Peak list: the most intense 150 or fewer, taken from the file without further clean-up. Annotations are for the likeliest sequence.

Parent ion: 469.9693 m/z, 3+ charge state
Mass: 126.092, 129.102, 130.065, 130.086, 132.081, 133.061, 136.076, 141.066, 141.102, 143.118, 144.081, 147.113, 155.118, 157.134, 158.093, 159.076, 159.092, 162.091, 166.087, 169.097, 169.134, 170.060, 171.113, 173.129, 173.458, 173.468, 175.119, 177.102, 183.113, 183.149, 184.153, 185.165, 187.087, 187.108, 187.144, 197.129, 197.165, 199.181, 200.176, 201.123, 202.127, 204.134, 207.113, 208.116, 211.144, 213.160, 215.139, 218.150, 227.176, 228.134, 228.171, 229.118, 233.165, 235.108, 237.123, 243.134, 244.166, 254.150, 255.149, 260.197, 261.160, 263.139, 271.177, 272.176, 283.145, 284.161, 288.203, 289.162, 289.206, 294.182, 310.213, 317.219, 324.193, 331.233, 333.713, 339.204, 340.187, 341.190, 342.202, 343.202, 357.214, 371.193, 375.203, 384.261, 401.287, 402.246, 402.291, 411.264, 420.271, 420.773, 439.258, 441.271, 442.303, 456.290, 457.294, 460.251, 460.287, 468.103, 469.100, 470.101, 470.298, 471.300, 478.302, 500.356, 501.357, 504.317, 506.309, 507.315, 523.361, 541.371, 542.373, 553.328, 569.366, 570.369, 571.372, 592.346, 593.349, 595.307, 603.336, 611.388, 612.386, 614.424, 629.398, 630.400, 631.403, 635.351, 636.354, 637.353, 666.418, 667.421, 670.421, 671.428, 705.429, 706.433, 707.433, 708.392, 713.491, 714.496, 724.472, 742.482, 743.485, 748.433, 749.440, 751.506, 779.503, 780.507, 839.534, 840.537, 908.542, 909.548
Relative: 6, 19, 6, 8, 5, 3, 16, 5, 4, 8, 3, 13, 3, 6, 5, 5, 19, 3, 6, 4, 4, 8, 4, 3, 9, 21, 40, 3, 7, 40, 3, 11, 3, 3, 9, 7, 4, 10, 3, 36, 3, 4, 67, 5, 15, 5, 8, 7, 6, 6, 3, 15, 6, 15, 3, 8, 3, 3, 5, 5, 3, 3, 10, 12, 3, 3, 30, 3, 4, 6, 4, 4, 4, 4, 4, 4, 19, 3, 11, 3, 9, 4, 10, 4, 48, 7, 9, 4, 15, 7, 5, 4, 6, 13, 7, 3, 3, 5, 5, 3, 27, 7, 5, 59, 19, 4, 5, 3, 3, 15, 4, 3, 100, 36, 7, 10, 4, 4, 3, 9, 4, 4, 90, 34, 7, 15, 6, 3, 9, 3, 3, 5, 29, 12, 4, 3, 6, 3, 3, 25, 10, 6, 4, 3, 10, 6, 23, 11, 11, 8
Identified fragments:
mz,ion
175.119,y(1)
288.203,y(2)
401.287,y(3)
500.356,y(4)
629.398,y(5)
742.482,y(6)
839.534,y(7)
420.271,y(7)^2
228.171,b(2)
569.366,b(5)
666.418,b(6)
333.713,b(6)^2
779.503,b(7)
908.542,b(8)
158.093,y(1)-17
271.177,y(2)-17
384.261,y(3)-17
611.388,y(5)-18
724.472,y(6)-18
411.264,y(7)-18^2
211.144,b(2)-17
439.258,b(4)-17
200.176,a(2)
541.371,a(5)
751.506,a(7)
185.165,int(VI-28)
199.181,int(II-28)
201.123,int(DI-28)
213.160,int(VI)
215.139,int(LE-28)
227.176,int(II)
229.118,int(DI)
243.134,int(LE)
340.187,int(PLE)
342.202,int(DII)
441.271,int(VDII)
202.127,int(DI-28) isotope
289.206,y(2) isotope
341.190,int(PLE) isotope
402.291,y(3) isotope
420.773,y(7)^2 isotope
501.357,y(4) isotope
542.373,a(5) isotope
570.369,b(5) isotope
571.372,b(5) 2nd isotope
630.400,y(5) isotope
631.403,y(5) 2nd isotope
667.421,b(6) isotope
743.485,y(6) isotope
780.507,b(7) isotope
840.537,y(7) isotope
909.548,b(8) isotope
Proposed sequence: KVDIIPLEVIIR
Reliability: 0.99
Molecular formula: C66H118N16O17; Monoisotopic mass: 1406.8861 Da; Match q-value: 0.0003; Observed mass: 1406.886 Da; Residues the ladder does not order: K1-V2, D3-I5

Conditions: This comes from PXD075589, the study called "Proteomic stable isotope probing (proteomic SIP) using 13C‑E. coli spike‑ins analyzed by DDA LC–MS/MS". Experimental condition: organism: mouse gut microbiome with Escherichia coli spike-in; material: feces peptides spiked with E. coli peptides; treatment: 13C-labeled E. coli peptide spike-in; dose: 2 atom% 13C. Proteolysis was carried out with trypsin. Note that the data were acquired on Orbitrap Fusion with HCD fragmentation.